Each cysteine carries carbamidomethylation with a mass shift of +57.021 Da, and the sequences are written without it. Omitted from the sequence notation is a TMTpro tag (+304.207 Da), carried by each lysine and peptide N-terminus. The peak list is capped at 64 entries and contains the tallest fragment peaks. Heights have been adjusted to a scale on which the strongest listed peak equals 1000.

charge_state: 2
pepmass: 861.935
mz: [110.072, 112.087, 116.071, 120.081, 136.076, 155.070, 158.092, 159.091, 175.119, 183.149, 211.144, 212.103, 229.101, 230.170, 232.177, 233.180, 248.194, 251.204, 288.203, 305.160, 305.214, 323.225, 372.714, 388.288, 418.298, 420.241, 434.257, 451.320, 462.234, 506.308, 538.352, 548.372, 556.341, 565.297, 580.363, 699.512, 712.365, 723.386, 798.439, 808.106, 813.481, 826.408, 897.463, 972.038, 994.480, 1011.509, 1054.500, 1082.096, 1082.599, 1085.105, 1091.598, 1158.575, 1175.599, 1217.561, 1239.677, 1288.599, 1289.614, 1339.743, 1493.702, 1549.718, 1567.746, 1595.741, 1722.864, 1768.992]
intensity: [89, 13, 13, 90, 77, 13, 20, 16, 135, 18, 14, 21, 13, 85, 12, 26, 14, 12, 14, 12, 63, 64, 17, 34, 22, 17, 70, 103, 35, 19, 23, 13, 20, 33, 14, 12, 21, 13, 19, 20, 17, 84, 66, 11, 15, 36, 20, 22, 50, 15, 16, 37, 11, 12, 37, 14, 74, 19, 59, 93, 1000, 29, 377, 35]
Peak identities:
parent	1722.864
y1	175.119
imm(F)	120.081
b4	826.408
imm(Y)	136.076
y10	1289.614
b1	434.257
y7	897.463
whole tag	305.214
y9	1158.575
y8	1011.509
b2	565.297
b3	712.365
b6	1054.500
y1-17	158.092
y4	506.308
y8-17	994.480
b8	1288.599
imm(R-17)	112.087
y2-17	305.160
b7	1217.561
Candidate sequences: {"EMFNPMYALFR": 0.99}
Mods: only the fixed ones | Bond coverage: 8 of 10 | Protein: E3 ubiquitin-protein ligase HUWE1 (HUWE1, A0A9F5J1J0) | Order not shown by the fragments: P5-M6, L9-F10

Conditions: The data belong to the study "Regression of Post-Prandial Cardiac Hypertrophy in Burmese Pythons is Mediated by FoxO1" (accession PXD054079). Species sampled: Python bivittatus. Peptides were produced with trypsin as the protease. The instrument in this experiment was Q Exactive HF-X. The software merged each recognised isotope cluster into one peak at charge 1.